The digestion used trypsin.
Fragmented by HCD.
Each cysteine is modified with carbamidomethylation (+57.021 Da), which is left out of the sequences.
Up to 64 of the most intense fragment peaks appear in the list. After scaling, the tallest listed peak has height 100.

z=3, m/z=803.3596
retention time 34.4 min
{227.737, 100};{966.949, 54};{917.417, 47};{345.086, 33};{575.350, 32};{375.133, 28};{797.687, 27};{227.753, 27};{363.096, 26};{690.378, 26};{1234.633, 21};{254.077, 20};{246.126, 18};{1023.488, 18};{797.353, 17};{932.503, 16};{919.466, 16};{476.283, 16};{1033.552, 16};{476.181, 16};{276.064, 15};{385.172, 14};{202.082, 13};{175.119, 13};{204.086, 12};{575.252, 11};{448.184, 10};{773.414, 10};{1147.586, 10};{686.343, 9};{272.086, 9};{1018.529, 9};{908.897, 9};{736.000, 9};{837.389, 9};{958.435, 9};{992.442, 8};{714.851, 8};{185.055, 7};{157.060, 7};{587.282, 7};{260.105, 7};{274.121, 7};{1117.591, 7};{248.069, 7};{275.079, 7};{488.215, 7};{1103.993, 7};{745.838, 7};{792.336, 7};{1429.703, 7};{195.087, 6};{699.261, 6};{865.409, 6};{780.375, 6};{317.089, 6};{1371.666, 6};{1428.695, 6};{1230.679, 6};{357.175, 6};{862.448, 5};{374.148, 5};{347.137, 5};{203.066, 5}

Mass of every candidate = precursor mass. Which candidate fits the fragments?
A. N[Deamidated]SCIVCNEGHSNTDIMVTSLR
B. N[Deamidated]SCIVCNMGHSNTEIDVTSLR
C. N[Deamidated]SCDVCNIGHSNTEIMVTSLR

The answer is N[Deamidated]SCIVCNMGHSNTEIDVTSLR, option B.

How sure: firm
Identified fragments: y1 at 175.119; y4 at 476.283; y5 at 575.350; y6 at 690.378; y8 at 932.503; y9 at 1033.552; y10 at 1147.586; y11 at 1234.633; y12 at 1371.666; y12++ at 686.343; y13 at 1428.695; y13++ at 714.851; y14++ at 780.375; y15++ at 837.389; y16++ at 917.417; y17++ at 966.949; y18++ at 1023.488; y19+++ at 736.000; b2 at 203.066; b3 at 363.096; b4 at 476.181; b5 at 575.252; y16-NH3++ at 908.897; y17-NH3++ at 958.435; b2-H2O at 185.055; b3-H2O at 345.086; a4 at 448.184; prec-H2O+++ at 797.353; prec-NH3+++ at 797.687; internal-GH at 195.087; internal-SN at 202.082; internal-CI-CO at 246.126; internal-SC at 248.069; internal-VC at 260.105; internal-CI at 274.121; internal-CN at 275.079; internal-VCN at 374.148; y13 iso1 at 1429.703